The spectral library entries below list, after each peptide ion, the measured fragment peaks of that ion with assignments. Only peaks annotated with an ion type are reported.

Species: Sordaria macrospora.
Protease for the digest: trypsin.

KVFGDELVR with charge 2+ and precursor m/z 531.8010
```text
84.08=0.43 imm(K-NH3)
86.10=0.03 imm(L/I)
101.11=0.06 a1
120.08=0.03 imm(F)
175.12=0.08 y1
200.18=0.03 a2
210.16=0.04 b2-H2O
211.14=0.04 b2-NH3
228.17=0.07 b2
347.24=0.01 a3
357.23=0.02 b3-H2O
387.27=0.03 y3
516.31=0.14 y4
523.28=0.03 precursor-NH3^2+
631.34=0.04 y5
688.36=0.21 y6
818.41=0.01 y7-NH3
835.43=1.00 y7
934.50=0.36 y8
```
Certainty: very high, 99%

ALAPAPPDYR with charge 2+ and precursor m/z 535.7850
```text
86.10=0.12 imm(L/I)
136.08=0.03 imm(Y)
141.10=0.33 internal AP-CO
157.13=0.44 a2
169.10=0.48 internal AP
175.12=0.03 y1
185.13=0.84 b2
195.11=0.01 internal PP
240.13=0.11 internal APA
256.17=0.14 b3
310.14=0.16 internal PPD
324.16=0.79 y5^2+
338.18=0.68 y2
353.22=0.02 b4
408.20=0.12 y7^2+
443.73=0.01 y8^2+
453.21=0.05 y3
478.23=0.06 internal PAPPD
550.26=0.24 y4
630.29=0.04 y5-NH3
647.31=1.00 y5
718.35=0.30 y6
815.40=0.83 y7
886.44=0.11 y8
```
Certainty: very high, 99%

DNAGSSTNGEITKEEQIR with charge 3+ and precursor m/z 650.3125
```text
175.12=0.12 y1
202.08=0.17 a2
212.07=0.17 b2-H2O
213.05=0.17 b2-NH3
230.08=1.00 b2
284.09=0.07 b3-NH3
301.11=0.21 b3
341.11=0.14 b4-NH3
416.26=0.12 y3
428.14=0.07 b5-NH3
545.30=0.19 y4
658.84=0.19 y11^2+
674.35=0.35 y5
709.37=0.28 y12^2+
752.88=0.47 y13^2+
796.40=0.39 y14^2+
802.44=0.29 y6
815.90=0.10 y15-H2O^2+
816.39=0.08 y15-NH3^2+
824.91=0.79 y15^2+
851.42=0.06 y16-H2O^2+
860.43=0.38 y16^2+
903.48=0.71 y7
1016.57=0.44 y8
1145.62=0.10 y9
1202.63=0.28 y10
1316.68=0.15 y11
```
Certainty: very high, 99%

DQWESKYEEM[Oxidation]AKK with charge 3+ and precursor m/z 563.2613
```text
129.10=1.00 y1-H2O
130.09=0.18 y1-NH3
136.08=0.15 imm(Y)
147.11=0.26 y1
159.09=0.41 imm(W)
200.14=0.11 internal AK
216.10=0.18 a2
216.13=0.18 internal SK
226.08=0.18 b2-H2O
227.07=0.36 b2-NH3
244.09=0.76 b2
316.13=0.17 internal WE
493.28=0.08 y4
558.33=0.08 y5-CH4SO
565.28=0.32 y9^2+
622.32=0.18 y5
687.36=0.10 y6-CH4SO
751.36=0.23 y6
850.43=0.23 y7-CH4SO
914.43=0.56 y7
1065.56=0.34 y9-CH4SO
1129.56=0.25 y9
1240.59=0.38 y10-H2O
1258.60=0.43 y10
1380.68=0.45 y11-CH4SO
1444.68=0.87 y11
1555.70=0.16 y12-NH3
```
Certainty: very high, 99%

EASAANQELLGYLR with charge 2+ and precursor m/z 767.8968
```text
159.08=0.11 internal AS
173.09=0.13 a2
175.12=0.16 y1
183.08=0.10 b2-H2O
201.09=0.16 b2
212.10=0.06 internal ASA-H2O
230.11=0.06 internal ASA
270.11=0.26 b3-H2O
288.12=0.11 b3
288.20=0.18 y2
341.15=0.36 b4-H2O
359.16=0.07 b4
372.15=0.04 internal NQE
412.18=0.13 b5-H2O
430.19=0.05 b5
451.26=0.14 y3
508.29=0.81 y4
621.37=0.52 y5
654.28=0.06 b7-H2O
655.27=0.05 b7-NH3
734.46=0.51 y6
783.32=0.07 b8-H2O
845.48=0.05 y7-H2O
863.50=0.75 y7
974.52=0.11 y8-NH3
991.55=0.52 y8
1088.57=0.22 y9-NH3
1105.60=1.00 y9
1159.60=0.12 y10-NH3
1176.64=0.75 y10
1247.67=0.25 y11
1334.71=0.23 y12
```
Certainty: very high, 99%

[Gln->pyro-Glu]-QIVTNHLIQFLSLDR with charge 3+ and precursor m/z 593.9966
```text
175.12=0.35 y1
201.12=0.07 internal VT
273.12=0.04 y2-NH3
403.23=0.07 y3
490.26=1.00 y4
603.34=0.50 y5
676.34=0.23 b6
750.41=0.52 y6
789.42=0.62 b7
861.44=0.11 y7-NH3
878.47=0.22 y7
902.51=0.28 b8
```
Certainty: very high, 99%